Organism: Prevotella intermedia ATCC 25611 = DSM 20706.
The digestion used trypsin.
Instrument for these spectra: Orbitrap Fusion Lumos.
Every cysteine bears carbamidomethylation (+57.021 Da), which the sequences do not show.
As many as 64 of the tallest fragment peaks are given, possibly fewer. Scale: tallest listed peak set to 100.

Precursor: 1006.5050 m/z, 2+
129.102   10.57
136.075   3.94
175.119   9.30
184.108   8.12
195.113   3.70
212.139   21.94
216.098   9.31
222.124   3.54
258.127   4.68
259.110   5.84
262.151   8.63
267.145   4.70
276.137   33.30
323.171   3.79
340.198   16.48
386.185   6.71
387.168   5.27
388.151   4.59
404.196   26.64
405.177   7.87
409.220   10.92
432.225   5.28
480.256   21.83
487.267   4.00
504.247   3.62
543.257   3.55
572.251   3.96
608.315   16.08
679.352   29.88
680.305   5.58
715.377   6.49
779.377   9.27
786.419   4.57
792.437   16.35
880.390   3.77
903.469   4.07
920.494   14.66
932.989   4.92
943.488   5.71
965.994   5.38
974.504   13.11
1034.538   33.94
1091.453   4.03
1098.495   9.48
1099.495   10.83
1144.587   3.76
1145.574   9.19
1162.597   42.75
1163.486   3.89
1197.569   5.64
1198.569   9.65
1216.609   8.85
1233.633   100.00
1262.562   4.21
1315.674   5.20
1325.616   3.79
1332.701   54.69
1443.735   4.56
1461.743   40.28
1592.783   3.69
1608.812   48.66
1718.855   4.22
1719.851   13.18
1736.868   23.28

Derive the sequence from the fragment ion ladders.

The uncharged mass of the precursor at m/z 1006.5050 (2+) is 2010.995 Da.

y ions: C-terminus first, starting mass water plus a proton (19.018):
y1 175.119: +156.101 = R
y2 262.151: +87.032 = S
y3 409.220: +147.069 = F
y4 480.256: +71.036 = A
y5 608.315: +128.059 = Q
y6 679.352: +71.037 = A
y7 792.437: +113.085 = L/I
y8 920.494: +128.057 = Q
y9 1034.538: +114.044 = N
y10 1162.597: +128.059 = Q
y11 1233.633: +71.036 = A
y12 1332.701: +99.068 = V
y13 1461.743: +129.042 = E
y14 1608.812: +147.069 = F
y15 1736.868: +128.056 = Q
Spacing between the final y ion and MH+: 275.13 = a gap that could be F + Q, or K + M(+15.99)

b series, N-terminal end first, starting from the mass of a proton (1.007):
b2 276.137: +275.130 = a gap that could be F + Q, or K + M(+15.99)
b3 404.196: +128.059 = Q
b5 680.305: +276.109 = a gap that could be E + F
b6 779.377: +99.072 = V

Putting the steps together: <275.130>QFEVAQNQLAQAFSR. This is not a full sequence. L is written for L/I.

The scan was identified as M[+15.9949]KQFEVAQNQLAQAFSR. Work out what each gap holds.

The gap of 275.130 is M[+15.9949]K, calculated 275.130.
The whole peptide comes to 2010.995 Da, against 2010.995 measured.

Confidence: 99%
Explained peaks:
| m/z | ion |
|---|---|
| 1233.633 | y11 |
| 1332.701 | y12 |
| 1608.812 | y14 |
| 1162.597 | y10 |
| 1461.743 | y13 |
| 1034.538 | y9 |
| 276.137 | b2 |
| 679.352 | y6 |
| 404.196 | b3 |
| 1736.868 | y15 |
| 212.139 | b2-CH4SO |
| 480.256 | y4 |
| 340.198 | b3-CH4SO |
| 792.437 | y7 |
| 608.315 | y5 |
| 920.494 | y8 |
| 1719.851 | y15-NH3 |
| 974.504 | p-CH4SO 2+ |
| 409.220 | y3 |
| 175.119 | y1 |
| 779.377 | b6 |
| 1145.574 | y10-NH3 |
| 1216.609 | y11-NH3 |
| 262.151 | y2 |
| 405.177 | internal QFE |
| 386.185 | b3-H2O |
| 715.377 | b6-CH4SO |
| 259.110 | b2-NH3 |
| 680.305 | b5 |
| 387.168 | b3-NH3 |
| 1315.674 | y12-NH3 |
| 932.989 | y16 2+ |
| 258.127 | b2-H2O |
| 786.419 | b7-CH4SO |
| 1443.735 | y13-H2O |
| 1718.855 | y15-H2O |
| 903.469 | y8-NH3 |
| 487.267 | b4-CH4SO |
| 1144.587 | y10-H2O |
| 504.247 | internal QFEV |